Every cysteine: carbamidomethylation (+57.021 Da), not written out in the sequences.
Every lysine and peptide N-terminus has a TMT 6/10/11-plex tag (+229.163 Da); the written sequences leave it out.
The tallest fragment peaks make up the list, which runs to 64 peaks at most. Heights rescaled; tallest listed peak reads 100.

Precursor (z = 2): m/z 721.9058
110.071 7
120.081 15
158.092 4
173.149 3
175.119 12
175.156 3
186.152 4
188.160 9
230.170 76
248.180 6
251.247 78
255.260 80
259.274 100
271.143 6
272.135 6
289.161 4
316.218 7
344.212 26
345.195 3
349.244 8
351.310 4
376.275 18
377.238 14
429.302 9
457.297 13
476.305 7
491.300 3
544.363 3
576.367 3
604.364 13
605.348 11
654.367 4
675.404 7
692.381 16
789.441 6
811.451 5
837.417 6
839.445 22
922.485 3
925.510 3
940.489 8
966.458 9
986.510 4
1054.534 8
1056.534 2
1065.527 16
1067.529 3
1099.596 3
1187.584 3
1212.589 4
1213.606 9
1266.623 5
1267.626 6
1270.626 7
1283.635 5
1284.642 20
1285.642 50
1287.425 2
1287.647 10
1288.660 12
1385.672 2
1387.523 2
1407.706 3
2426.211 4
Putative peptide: NLFANYDK
ID confidence: very high, 99%
Mods: only the fixed ones | Monoisotopic mass: 1441.7971 Da | Error: -0.0 ppm | Backbone bonds with an ion: 7 of 7 | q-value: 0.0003 | Observed mass: 1441.797 Da
Annotation: 120.081 -> imm F | 230.170 -> cleaved tag | 316.218 -> a1 | 344.212 -> b1 | 376.275 -> y1 | 429.302 -> a2 | 457.297 -> b2 | 491.300 -> y2 | 576.367 -> a3 | 604.364 -> b3 | 654.367 -> y3 | 675.404 -> b4 | 789.441 -> b5 | 839.445 -> y5 | 986.510 -> y6 | 1067.529 -> b7 | 1099.596 -> y7
Likely also present: FVESFTNVNR/2 at m/z 721.39, with 175.119 -> y1 | 289.161 -> y2 | 476.305 -> b2 | 605.348 -> b3 | 692.381 -> b4 | 837.417 -> y7 | 966.458 -> y8 | 1054.534 -> b7 | 1065.527 -> y9

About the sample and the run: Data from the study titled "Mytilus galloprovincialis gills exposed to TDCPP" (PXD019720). Origin (species): Mytilus galloprovincialis. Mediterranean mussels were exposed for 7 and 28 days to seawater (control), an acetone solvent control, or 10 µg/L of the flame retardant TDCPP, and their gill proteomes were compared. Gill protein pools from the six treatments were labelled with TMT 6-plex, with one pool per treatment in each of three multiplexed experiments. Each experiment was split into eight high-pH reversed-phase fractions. Experimental condition: run type: fraction series; material: gills; mixed conditions: control, solvent control (acetone) and TDCPP 10 µg/L at 7 and 28 days; extract: high pH reversed-phase peptide fraction; fraction: fraction 6. The peptides result from digestion with trypsin. Instrument: LTQ Orbitrap Elite.